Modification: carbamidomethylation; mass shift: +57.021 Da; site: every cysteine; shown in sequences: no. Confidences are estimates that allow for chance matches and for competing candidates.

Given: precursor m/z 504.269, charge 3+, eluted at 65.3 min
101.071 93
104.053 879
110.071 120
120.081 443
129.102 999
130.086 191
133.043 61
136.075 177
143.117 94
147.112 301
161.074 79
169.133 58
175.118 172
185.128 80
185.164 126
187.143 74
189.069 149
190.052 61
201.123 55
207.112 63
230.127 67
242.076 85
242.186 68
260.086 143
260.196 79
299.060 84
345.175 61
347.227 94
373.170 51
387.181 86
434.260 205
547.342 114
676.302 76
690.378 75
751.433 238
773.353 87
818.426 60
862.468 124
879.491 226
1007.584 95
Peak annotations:
147.112	y1 +K
260.196	y2 +L
347.227	y3 +S
434.260	y4 +S
547.342	y5 +I
751.433	y7 +GF
879.491	y8 +Q
1007.584	y9 +K
690.378	y13^2
189.069	b2 +MG
129.102	y1-H2O
130.086	y1-NH3
242.186	y2-H2O
862.468	y8-NH3
161.074	a2
201.123	int. IS
242.076	int. GSD-H2O
260.086	int. GSD
373.170	int. GSDL
101.071	immonium Q
104.053	immonium M
120.081	immonium F
Shortlist:
- MGSDLKQGFISSLK | very strong, 99%
Elemental formula: C66H111N17O21S | Explained intensity: 75% | Bonds covered: 10 of 13 | Protein match: SEC23-interacting protein (SEC23IP, Q9Y6Y8) | Taxon: Homo sapiens | Measured neutral mass: 1509.785 Da | Residues whose order the peaks leave open: S3-L5, G8-F9

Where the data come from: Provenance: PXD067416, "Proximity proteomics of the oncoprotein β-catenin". The sample material stems from Homo sapiens. Sample conditions: strain: HEK293T; material: cells, streptavidin pull-down of biotinylated proteins; treatment: biotin; dose: 500 µM biotin; time: 3 h biotin labelling; medium: DMEM with 10% fetal bovine serum. Cleavage enzyme: trypsin. Mass spectrometer LTQ Orbitrap Velos, fragmentation HCD.